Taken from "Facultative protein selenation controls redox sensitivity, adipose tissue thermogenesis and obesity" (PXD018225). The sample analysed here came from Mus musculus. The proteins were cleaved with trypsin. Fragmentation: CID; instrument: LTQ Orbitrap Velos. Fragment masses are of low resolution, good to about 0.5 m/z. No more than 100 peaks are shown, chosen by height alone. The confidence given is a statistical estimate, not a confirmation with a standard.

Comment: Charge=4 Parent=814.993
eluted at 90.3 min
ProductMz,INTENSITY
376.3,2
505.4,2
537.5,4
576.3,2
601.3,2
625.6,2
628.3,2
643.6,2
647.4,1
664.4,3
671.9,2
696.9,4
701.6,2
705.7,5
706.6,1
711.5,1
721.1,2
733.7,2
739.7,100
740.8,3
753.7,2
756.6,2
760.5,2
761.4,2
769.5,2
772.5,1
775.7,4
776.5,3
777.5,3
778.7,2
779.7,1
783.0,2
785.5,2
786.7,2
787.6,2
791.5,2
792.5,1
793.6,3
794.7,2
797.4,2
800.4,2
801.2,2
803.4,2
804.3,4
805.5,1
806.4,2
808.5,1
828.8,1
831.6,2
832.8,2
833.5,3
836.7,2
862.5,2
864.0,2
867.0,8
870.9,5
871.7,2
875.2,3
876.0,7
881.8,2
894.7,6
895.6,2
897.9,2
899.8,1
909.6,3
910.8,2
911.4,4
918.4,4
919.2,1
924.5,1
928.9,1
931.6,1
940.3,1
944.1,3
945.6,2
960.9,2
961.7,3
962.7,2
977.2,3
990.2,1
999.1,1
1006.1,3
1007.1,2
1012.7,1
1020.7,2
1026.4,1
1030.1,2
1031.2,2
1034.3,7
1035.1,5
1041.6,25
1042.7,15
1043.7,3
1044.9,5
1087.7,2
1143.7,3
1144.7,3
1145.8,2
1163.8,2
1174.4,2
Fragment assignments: y1 +K(tmt) 376.3 | y5 760.5 | y8 +PLA 1041.6 | y16^2 1163.8 | b9 1143.7 | b15^3 739.7 | y8 iso1 1042.7
ID: (tmt)-VVGVFTVPDK(tmt)DGK(tmt)ADPLALAAEK(tmt) (99%)
Chemical formula: C138[13C]16H254N30[15N]4O41; Theoretical neutral mass: 3255.9254 Da; Share of listed intensity explained: 40%; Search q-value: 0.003; Taxon: Mus musculus; Precursor neutral mass: 3255.943 Da; Order not fixed by the main ion series: V1-V7, P8-D9, K10-D15, P16-A18, L19-E22